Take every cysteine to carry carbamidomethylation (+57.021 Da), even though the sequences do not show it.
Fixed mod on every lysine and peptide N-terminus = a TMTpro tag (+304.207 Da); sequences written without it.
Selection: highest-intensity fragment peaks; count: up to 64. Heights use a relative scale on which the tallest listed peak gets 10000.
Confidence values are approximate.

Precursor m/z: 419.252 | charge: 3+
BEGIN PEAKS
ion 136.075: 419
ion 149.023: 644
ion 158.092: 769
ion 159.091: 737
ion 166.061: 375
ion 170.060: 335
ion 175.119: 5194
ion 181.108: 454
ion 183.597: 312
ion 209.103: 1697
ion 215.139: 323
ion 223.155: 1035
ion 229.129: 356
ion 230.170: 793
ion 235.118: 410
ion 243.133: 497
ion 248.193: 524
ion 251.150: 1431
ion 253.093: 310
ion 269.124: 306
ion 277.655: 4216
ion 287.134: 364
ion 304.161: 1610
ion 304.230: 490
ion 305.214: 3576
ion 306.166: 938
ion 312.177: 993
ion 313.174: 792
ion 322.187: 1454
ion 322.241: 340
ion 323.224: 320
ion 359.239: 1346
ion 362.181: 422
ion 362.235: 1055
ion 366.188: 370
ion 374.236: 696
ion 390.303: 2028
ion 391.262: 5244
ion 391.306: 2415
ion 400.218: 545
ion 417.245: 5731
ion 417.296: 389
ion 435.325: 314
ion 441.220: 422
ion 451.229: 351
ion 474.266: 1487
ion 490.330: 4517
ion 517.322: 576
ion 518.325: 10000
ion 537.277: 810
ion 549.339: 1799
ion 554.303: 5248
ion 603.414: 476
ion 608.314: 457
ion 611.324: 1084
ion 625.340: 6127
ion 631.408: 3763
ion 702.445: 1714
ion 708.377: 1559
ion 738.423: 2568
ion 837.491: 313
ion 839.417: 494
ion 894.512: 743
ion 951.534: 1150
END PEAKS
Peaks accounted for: {"175.119": "y1", "304.161": "y2", "417.245": "y3", "554.303": "y4", "277.655": "y4++", "625.340": "y5", "313.174": "y5++", "738.423": "y6", "837.491": "y7", "894.512": "y8", "362.235": "b1", "518.325": "b3", "631.408": "b4", "702.445": "b5", "158.092": "y1-NH3", "287.134": "y2-NH3", "400.218": "y3-NH3", "537.277": "y4-NH3", "608.314": "y5-NH3", "391.262": "a2", "490.330": "a3", "603.414": "a4", "181.108": "AH-CO internal", "209.103": "AH internal", "215.139": "LE-CO internal", "223.155": "HL-CO internal", "243.133": "LE internal", "251.150": "HL internal", "322.187": "LAH internal", "451.229": "AHLE internal", "305.214": "whole tag"}
Candidate peptides:
#1 GGVLAHLER, probability 99%
Mods: only the fixed ones; Elemental formula: C49[13C]7H95N15[15N]2O15; Matched intensity: 74%; Cleavages seen: 8 of 8; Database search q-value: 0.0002; From protein: Centromere protein O (CENPO, Q9BU64); Protein positions: 15-23; Measured neutral mass: 1254.734 Da; Stretches of unproven order: none

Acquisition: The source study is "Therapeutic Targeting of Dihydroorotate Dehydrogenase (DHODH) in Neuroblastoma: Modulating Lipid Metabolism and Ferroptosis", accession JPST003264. Biological source: Homo sapiens. The enzyme used for digestion was trypsin. Mass spectrometer Orbitrap Fusion Lumos, fragmentation HCD.